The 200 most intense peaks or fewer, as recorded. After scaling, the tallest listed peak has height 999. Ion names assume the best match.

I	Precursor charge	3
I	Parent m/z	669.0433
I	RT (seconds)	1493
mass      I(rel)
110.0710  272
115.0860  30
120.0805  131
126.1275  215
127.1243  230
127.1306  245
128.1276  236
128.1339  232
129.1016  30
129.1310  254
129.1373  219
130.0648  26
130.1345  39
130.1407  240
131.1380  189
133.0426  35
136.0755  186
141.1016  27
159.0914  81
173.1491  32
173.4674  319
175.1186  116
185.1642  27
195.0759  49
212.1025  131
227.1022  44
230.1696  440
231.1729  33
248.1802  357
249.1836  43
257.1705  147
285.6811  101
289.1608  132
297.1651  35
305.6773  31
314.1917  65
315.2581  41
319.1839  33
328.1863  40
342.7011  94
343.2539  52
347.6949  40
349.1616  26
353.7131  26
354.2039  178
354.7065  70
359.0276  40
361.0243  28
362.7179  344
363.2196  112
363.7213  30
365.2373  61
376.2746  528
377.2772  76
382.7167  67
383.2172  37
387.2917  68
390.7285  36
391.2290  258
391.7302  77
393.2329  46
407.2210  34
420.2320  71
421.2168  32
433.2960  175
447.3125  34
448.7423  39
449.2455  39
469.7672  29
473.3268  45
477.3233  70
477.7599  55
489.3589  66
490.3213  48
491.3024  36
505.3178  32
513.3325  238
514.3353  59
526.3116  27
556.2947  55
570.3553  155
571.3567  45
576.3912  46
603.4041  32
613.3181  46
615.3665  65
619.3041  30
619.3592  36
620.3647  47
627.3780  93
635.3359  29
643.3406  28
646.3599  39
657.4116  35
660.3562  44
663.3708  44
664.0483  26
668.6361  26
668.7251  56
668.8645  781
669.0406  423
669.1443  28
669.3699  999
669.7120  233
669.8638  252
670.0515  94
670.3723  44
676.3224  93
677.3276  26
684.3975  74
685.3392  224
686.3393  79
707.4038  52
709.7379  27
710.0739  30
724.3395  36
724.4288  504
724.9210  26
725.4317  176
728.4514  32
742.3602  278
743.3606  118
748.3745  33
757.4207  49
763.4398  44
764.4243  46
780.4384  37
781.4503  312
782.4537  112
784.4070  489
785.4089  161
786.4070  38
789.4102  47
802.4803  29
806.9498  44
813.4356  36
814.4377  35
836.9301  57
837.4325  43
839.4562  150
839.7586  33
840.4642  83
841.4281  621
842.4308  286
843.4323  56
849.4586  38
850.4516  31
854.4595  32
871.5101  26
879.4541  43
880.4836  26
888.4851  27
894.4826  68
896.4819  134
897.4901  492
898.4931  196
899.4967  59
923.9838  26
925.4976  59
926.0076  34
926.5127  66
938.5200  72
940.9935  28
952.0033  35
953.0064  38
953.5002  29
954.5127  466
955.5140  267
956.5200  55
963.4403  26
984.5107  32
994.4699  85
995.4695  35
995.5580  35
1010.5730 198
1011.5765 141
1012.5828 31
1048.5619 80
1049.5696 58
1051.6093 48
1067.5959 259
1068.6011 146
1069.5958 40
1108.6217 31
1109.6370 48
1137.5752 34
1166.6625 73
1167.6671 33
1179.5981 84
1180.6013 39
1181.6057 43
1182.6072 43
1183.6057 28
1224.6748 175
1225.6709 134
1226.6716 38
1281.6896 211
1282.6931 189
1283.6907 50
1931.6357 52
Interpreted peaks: 110.0710 = imm. H; 126.1275 = tag reporter; 127.1243 = tag reporter; 127.1306 = tag reporter; 128.1276 = tag reporter; 128.1339 = tag reporter; 129.1310 = tag reporter; 129.1373 = tag reporter; 130.1345 = tag reporter; 130.1407 = tag reporter; 131.1380 = tag reporter; 136.0755 = imm. Y; 212.1025 = int PN; 230.1696 = tag ion; 231.1729 = tag ion isotope; 257.1705 = y2++; 305.6773 = y3-NH3++; 314.1917 = y3++; 328.1863 = int LVD; 349.1616 = int PNH; 354.2039 = y4-NH3++; 354.7065 = y4-NH3++ isotope; 362.7179 = y4++; 363.2196 = y4++ isotope; 363.7213 = y4++ 2nd isotope; 365.2373 = a1+; 376.2746 = y1+; 377.2772 = y1+ isotope; 393.2329 = b1+; 420.2320 = y5++; 469.7672 = y6++; 513.3325 = y2+; 514.3353 = y2+ isotope; 526.3116 = y7++; 556.2947 = b2+; 627.3780 = y3+; 663.3708 = precursor-NH3+++; 669.0406 = precursor+++; 669.3699 = precursor+++ isotope; 707.4038 = y4-NH3+; 724.4288 = y4+; 725.4317 = y4+ isotope; 742.3602 = b3+; 743.3606 = b3+ isotope; 806.9498 = y11++; 813.4356 = a4+; 814.4377 = a4+ isotope; 839.4562 = y5+; 840.4642 = y5+ isotope; 841.4281 = b4+; 842.4308 = b4+ isotope; 843.4323 = b4+ 2nd isotope; 926.5127 = a5+; 938.5200 = y6+; 954.5127 = b5+; 955.5140 = b5+ isotope; 956.5200 = b5+ 2nd isotope; 1051.6093 = y7+; 1067.5959 = b6+; 1068.6011 = b6+ isotope; 1069.5958 = b6+ 2nd isotope; 1166.6625 = b7+; 1167.6671 = b7+ isotope; 1281.6896 = b8+; 1282.6931 = b8+ isotope; 1283.6907 = b8+ 2nd isotope
Candidate: [TMT6plex]-YYE[Carbamidomethyl]VILVDPNHK[TMT6plex]
How sure: 0.60
Also possible: [TMT6plex]-YYEVILVDPNH[Carbamidomethyl]K[TMT6plex] (confidence 0.05)

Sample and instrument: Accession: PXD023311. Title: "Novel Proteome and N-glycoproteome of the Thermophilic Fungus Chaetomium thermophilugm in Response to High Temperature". The sample analysed here came from Thermochaetoides thermophila. Recorded for this sample: strain: CGMCC 3.17990; material: mycelium; medium: CCM medium; time: 3 days growth; temperature: 30, 50 and 55 °C mixed in one TMT set; fraction: 3. Digest: trypsin. Instrument and fragmentation method: Q Exactive Plus, HCD.